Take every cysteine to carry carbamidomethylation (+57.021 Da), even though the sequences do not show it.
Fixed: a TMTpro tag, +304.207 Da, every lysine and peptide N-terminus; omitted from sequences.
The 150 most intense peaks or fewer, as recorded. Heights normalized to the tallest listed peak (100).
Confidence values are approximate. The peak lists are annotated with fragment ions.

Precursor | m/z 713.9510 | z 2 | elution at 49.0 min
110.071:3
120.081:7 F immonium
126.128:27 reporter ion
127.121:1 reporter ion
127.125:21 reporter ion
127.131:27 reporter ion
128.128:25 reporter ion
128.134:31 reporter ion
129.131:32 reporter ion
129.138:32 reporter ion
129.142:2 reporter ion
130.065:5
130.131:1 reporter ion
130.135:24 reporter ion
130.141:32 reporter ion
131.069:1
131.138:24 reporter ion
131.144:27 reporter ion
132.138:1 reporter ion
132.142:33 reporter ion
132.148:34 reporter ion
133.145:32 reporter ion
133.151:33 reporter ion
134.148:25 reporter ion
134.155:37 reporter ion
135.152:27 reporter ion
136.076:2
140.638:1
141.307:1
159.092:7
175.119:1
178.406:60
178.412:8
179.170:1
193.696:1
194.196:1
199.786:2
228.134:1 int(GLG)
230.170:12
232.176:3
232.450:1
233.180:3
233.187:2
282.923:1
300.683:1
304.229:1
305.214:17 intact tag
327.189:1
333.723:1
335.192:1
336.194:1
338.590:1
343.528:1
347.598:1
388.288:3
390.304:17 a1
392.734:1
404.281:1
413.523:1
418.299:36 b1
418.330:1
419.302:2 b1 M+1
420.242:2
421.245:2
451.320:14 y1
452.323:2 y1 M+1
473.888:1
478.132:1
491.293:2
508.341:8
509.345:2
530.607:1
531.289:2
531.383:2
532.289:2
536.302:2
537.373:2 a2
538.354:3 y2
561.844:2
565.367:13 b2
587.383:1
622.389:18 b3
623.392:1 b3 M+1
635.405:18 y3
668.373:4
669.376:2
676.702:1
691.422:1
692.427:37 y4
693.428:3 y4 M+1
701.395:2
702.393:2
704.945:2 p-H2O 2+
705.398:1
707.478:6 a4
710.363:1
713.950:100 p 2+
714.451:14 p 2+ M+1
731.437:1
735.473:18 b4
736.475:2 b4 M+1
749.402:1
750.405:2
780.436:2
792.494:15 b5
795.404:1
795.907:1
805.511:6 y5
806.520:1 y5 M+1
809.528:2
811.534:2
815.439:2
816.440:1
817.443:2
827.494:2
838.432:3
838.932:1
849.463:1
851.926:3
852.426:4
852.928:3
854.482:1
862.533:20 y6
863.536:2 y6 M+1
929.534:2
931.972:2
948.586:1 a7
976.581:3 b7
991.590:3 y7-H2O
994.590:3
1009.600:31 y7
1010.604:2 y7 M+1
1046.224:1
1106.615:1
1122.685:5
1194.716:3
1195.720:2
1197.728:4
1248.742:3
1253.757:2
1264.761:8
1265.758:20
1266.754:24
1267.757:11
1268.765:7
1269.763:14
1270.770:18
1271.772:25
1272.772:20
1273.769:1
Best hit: IFGLGPSK (99%)
Formula: C55[13C]14H113N11[15N]4O16 | Calculated mass: 1425.8841 Da | Precursor mass error: +2.4 ppm | Intensity explained: 71% | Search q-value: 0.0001 | Source protein: Mediator of RNA polymerase II transcription subunit 12 (MED12, Q93074) | Organism: Homo sapiens | Neutral mass: 1425.887 Da

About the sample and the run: The material is from Homo sapiens. Peptides were generated by digestion with trypsin. Spectra from Orbitrap Fusion Lumos, fragmentation method HCD.